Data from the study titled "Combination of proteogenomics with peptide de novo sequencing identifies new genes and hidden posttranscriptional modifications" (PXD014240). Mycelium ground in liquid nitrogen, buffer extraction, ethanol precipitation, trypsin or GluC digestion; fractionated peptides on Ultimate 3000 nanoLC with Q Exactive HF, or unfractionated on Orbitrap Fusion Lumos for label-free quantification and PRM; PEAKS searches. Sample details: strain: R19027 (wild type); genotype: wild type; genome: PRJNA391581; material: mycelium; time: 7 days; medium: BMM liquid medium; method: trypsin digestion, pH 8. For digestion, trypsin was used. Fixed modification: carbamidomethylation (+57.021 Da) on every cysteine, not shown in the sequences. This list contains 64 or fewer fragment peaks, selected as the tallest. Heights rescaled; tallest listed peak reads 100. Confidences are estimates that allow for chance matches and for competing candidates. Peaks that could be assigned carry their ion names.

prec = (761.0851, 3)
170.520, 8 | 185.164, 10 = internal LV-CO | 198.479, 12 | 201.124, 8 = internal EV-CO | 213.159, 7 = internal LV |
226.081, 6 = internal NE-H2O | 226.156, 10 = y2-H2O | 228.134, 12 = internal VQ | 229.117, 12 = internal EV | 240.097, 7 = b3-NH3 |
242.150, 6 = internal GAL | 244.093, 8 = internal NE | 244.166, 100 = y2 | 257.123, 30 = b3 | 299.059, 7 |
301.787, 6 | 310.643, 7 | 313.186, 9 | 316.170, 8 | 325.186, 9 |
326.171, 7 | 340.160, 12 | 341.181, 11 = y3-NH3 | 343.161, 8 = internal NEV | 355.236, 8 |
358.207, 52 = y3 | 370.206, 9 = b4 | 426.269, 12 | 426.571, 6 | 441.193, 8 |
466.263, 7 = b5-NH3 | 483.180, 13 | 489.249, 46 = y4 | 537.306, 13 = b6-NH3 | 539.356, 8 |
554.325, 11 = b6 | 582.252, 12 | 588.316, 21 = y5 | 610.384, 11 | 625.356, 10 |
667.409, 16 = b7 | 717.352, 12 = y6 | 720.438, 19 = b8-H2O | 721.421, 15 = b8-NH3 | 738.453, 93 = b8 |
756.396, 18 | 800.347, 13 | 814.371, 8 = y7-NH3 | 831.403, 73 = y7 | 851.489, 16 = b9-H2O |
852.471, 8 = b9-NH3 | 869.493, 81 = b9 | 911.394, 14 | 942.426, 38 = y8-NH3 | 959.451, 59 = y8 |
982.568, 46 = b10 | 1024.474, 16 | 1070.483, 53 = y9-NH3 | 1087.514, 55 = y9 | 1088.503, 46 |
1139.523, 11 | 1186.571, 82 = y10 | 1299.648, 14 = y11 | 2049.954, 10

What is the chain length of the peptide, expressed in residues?
Peptide length = 21 residues.

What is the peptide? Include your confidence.
QGALIALAMILVQQNEVMNPK [very high]

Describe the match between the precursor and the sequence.
A theoretical m/z of 761.0851 puts the error at 0.0 ppm.

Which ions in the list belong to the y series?
y2, y3, y4, y5, y6, y7, y8, y9, y10 and y11.

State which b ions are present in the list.
b3, b4, b6, b7, b8, b9 and b10.

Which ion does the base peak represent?
The peak at m/z 244.166 is y2: the last 2 residues (PK), charge 1+.